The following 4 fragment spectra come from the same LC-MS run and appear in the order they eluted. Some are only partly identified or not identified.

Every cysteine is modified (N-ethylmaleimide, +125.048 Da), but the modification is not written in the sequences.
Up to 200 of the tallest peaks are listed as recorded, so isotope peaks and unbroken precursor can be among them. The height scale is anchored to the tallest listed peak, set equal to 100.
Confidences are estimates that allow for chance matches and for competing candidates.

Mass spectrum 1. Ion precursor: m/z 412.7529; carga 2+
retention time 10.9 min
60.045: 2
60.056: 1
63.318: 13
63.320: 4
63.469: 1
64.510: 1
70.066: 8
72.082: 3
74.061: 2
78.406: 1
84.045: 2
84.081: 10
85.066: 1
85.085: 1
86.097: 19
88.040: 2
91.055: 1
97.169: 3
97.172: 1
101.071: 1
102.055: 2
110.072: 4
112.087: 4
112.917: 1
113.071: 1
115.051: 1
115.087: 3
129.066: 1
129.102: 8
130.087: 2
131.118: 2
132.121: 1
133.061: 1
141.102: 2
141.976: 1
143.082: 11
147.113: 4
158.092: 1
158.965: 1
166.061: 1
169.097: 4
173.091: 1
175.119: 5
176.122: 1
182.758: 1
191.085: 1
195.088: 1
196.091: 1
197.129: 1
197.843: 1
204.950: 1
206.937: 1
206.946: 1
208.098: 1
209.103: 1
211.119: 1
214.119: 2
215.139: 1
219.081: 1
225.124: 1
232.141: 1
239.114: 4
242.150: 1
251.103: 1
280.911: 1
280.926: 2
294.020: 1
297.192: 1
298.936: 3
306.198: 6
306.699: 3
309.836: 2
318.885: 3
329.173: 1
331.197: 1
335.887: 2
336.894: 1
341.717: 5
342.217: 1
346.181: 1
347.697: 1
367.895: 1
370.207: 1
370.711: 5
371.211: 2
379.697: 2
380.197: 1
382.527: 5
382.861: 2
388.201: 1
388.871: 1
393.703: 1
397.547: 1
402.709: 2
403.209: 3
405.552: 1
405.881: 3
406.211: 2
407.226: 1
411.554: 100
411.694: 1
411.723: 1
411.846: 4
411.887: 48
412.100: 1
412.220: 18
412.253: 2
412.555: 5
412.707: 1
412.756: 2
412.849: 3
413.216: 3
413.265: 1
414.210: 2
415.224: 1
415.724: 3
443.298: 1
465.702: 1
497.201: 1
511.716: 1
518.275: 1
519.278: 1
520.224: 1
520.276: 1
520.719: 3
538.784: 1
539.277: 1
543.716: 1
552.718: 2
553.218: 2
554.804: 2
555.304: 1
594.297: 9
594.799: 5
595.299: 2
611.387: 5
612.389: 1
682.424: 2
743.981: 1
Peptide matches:
#1 AAAPAPAKK | outside chance
Measured neutral mass: 823.491 Da
Peaks accounted for: {"70.066": "immonium P", "84.081": "immonium K-NH3", "85.085": "immonium K-NH3 13C", "115.087": "a2", "129.102": "y1-H2O", "130.087": "y1-NH3", "143.082": "b2", "147.113": "y1", "214.119": "b3", "306.198": "y6²⁺", "306.699": "y6²⁺ 13C", "341.717": "y7²⁺", "342.217": "y7²⁺ 13C", "412.756": "parent²⁺", "443.298": "y4", "611.387": "y6", "612.389": "y6 13C", "682.424": "y7"}

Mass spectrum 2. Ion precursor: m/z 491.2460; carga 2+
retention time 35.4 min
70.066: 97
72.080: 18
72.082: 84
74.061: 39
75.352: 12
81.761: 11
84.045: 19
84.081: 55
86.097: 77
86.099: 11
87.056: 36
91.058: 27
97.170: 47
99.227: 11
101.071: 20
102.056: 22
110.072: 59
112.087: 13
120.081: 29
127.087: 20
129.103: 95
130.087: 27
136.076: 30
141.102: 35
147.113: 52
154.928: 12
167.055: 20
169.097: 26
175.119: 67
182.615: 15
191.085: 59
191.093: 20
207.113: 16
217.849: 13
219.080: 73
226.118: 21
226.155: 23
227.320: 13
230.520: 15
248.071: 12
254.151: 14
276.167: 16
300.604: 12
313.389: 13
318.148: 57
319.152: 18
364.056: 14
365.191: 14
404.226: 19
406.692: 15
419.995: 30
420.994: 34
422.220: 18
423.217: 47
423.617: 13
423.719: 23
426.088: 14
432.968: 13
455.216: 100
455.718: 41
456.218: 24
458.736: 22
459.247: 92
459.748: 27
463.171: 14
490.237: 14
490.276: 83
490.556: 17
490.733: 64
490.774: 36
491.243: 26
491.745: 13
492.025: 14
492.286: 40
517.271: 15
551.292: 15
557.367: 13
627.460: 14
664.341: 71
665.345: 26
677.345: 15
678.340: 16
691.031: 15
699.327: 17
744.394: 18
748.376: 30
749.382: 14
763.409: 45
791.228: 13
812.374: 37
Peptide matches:
#1 M[+15.9949]AVFNQQK | uncertain
Measured neutral mass: 980.477 Da
Peaks accounted for: {"72.082": "immonium V", "84.045": "immonium Q-NH3", "84.081": "immonium K-NH3", "87.056": "immonium N", "101.071": "immonium Q", "120.081": "immonium F", "129.103": "y1-H2O", "130.087": "y1-NH3", "147.113": "y1", "191.085": "a2", "219.080": "b2", "254.151": "b3-CH4SO", "318.148": "b3", "319.152": "b3 13C", "459.247": "parent-CH4SO²⁺", "459.748": "parent-CH4SO²⁺ 13C", "491.243": "parent²⁺", "491.745": "parent²⁺ 13C", "517.271": "y4", "664.341": "y5", "665.345": "y5 13C", "763.409": "y6"}

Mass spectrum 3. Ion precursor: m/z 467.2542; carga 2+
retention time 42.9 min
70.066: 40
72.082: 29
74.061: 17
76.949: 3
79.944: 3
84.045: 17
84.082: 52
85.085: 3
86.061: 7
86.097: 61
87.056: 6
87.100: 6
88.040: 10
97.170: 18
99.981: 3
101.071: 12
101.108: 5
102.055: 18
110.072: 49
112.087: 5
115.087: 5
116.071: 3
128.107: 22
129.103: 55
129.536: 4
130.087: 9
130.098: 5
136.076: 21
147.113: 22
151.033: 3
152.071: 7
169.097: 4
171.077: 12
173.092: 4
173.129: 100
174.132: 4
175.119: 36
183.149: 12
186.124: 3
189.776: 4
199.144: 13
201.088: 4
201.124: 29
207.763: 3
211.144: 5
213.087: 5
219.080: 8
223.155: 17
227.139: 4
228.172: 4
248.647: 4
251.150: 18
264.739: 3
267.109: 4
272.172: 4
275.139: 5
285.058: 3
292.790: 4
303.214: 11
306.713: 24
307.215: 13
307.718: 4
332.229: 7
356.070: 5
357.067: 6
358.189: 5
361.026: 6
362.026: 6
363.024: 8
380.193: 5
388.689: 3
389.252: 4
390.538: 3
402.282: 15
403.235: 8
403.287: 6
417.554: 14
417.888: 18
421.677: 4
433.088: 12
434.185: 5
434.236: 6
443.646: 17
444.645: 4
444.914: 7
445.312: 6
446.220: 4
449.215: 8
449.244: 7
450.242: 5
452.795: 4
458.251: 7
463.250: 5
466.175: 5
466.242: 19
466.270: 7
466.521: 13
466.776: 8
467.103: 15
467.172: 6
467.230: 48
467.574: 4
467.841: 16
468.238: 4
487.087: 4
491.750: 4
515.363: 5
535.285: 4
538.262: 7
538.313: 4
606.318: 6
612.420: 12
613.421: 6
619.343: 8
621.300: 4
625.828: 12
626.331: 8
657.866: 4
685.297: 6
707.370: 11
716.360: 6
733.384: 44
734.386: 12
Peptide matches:
#1 TVNTETLR | uncertain
Measured neutral mass: 932.494 Da
Peaks accounted for: {"72.082": "immonium V", "74.061": "a1", "84.045": "immonium E-H2O", "86.097": "immonium L/I", "87.056": "immonium N", "87.100": "immonium L/I 13C", "102.055": "immonium E", "112.087": "immonium R-NH3", "173.129": "a2", "174.132": "a2 13C", "175.119": "y1", "201.124": "b2", "358.189": "y6-H2O²⁺", "389.252": "y3", "458.251": "parent-H2O²⁺", "619.343": "y5", "716.360": "y6-NH3", "733.384": "y6", "734.386": "y6 13C"}

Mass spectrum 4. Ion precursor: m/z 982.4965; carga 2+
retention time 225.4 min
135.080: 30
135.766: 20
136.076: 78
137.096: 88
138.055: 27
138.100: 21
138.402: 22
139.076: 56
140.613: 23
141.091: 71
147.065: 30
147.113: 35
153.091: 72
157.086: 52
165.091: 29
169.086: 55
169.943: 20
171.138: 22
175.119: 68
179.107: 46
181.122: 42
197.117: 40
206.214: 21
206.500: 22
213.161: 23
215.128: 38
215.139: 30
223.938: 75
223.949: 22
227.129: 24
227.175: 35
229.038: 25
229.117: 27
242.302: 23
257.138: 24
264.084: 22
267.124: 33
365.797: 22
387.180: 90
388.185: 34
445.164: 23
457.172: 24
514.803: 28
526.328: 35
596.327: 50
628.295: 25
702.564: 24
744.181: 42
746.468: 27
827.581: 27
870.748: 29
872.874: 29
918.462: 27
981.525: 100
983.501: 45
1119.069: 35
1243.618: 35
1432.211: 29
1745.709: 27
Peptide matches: no peptide assigned
Measured neutral mass: 1962.978 Da

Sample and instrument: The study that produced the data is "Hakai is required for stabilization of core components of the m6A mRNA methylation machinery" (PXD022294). Origin (species): Drosophila melanogaster. Sample conditions: strain: S2R+; material: cells; genotype: control knockdown (lacZ dsRNA). Proteins were digested with trypsin. These are HCD spectra acquired on Q Exactive Plus.